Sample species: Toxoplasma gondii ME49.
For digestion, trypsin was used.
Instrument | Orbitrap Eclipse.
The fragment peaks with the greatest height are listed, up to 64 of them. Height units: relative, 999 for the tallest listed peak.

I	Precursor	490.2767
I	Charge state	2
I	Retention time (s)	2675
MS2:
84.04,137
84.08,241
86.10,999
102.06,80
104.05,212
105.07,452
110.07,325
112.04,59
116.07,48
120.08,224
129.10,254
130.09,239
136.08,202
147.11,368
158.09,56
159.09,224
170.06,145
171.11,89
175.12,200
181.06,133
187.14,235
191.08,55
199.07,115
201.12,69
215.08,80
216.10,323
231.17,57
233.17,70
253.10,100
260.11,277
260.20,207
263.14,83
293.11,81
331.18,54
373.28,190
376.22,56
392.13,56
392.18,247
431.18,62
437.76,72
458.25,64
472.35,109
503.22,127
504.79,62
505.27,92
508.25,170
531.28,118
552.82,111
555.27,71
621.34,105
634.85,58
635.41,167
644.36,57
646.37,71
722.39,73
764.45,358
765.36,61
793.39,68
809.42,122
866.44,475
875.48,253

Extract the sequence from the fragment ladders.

Precursor at m/z 490.2767 and 2+, hence neutral mass 978.539 Da.

y series (read from the C-terminus; start 19.018, water plus a proton):
y1 147.11: +128.09 = K
y2 260.20: +113.09 = L/I
y3 373.28: +113.08 = L/I
y4 472.35: +99.07 = V
y5 635.41: +163.06 = Y
y6 764.45: +129.04 = E
Between the last y ion and the whole peptide (MH+): 215.10 = a gap consistent with N + T, or Q + S

Combined: [gap 215.10]EYVLLK. These steps give only the mass of each gap. L is written for L/I.

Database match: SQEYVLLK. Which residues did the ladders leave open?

215.10 = SQ (calculated 215.091)
Whole peptide: calculated 978.539 Da, measured 978.539.

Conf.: firm, 99%
Fragment ions:
86.10  imm(L/I)
147.11  y1
764.45  y6
216.10  b2
129.10  y1-H2O
875.48  y7-NH3
392.18  EYV internal
84.08  imm(K-NH3)
130.09  y1-NH3
260.20  y2
136.08  imm(Y)
373.28  y3
635.41  y5
84.04  imm(E-H2O)
199.07  b2-NH3
472.35  y4
505.27  EYVL internal
102.06  imm(E)
437.76  y7-H2O 2+
376.22  YVL internal